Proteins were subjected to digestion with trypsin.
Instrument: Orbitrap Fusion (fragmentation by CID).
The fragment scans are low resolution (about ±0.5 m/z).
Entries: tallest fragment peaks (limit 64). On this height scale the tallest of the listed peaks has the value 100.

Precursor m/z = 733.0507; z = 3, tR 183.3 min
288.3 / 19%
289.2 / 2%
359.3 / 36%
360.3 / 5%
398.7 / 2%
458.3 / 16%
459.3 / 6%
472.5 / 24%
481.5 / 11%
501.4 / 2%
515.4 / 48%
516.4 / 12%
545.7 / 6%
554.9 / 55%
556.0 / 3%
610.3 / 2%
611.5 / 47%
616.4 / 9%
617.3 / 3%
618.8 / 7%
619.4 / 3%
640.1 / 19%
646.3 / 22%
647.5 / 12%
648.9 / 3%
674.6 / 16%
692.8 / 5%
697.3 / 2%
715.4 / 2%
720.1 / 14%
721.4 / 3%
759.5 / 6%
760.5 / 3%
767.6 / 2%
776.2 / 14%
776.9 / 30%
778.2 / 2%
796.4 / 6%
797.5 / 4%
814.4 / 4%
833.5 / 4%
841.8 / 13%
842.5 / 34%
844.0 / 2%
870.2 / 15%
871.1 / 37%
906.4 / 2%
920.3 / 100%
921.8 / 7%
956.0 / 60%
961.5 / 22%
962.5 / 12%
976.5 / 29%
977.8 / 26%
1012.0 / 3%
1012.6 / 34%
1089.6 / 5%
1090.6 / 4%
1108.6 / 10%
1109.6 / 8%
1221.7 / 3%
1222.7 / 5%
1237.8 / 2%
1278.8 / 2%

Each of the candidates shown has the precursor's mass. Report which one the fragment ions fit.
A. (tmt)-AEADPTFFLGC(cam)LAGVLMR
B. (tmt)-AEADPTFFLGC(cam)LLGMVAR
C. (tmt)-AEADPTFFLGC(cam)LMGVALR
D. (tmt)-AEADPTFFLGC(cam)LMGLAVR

C. Matched b and y ions: 15 for A, 14 for B, 18 for C and 16 for D.

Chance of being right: 99%
Peaks accounted for: 288.3 -> y2, 359.3 -> y3, 360.3 -> y3 isotope, 458.3 -> y4, 459.3 -> y4 isotope, 481.5 -> b7(2+), 501.4 -> b3, 515.4 -> y5, 516.4 -> y5 isotope, 554.9 -> b8(2+), 611.5 -> b9(2+), 616.4 -> b4, 617.3 -> b4 isotope, 618.8 -> y11(2+), 640.1 -> b10(2+), 646.3 -> y6, 647.5 -> y6 isotope, 720.1 -> b11(2+), 759.5 -> y7, 760.5 -> y7 isotope, 767.6 -> b12-H2O(2+), 776.9 -> b12(2+), 796.4 -> b6-H2O, 797.5 -> b6-H2O isotope, 814.4 -> b6, 841.8 -> b13(2+), 870.2 -> b14(2+), 920.3 -> b15(2+), 961.5 -> b7, 962.5 -> b7 isotope, 976.5 -> y9, 1012.0 -> b17(2+), 1089.6 -> y10, 1108.6 -> b8, 1109.6 -> b8 isotope, 1221.7 -> b9, 1278.8 -> b10